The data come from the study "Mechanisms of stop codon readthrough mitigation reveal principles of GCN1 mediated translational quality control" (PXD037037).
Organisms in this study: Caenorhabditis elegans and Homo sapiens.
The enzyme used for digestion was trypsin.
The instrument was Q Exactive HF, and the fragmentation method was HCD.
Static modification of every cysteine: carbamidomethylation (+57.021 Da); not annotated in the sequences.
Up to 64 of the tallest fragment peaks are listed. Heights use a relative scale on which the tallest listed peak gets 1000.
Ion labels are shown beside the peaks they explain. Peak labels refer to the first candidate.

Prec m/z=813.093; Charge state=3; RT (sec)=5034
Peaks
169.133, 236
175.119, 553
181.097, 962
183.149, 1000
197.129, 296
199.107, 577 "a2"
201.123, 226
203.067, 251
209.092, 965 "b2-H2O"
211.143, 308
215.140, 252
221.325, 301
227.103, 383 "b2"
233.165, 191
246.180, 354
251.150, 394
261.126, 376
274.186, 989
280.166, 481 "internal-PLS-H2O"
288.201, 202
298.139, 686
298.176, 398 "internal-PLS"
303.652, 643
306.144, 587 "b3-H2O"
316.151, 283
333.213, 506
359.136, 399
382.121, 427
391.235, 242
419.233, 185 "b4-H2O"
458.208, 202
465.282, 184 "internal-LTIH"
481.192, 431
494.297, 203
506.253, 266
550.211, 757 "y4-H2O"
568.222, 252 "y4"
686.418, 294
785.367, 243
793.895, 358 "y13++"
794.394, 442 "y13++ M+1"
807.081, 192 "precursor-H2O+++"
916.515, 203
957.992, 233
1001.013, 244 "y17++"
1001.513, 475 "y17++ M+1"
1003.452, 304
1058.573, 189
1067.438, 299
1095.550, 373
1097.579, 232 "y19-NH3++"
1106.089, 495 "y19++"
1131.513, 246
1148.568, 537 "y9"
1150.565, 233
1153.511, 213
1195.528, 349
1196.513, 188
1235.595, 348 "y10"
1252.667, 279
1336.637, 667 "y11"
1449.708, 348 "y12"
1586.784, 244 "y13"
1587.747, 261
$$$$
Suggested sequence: EPPLSLTIHLTSPVVREEM[Dioxidation]EK (0.40)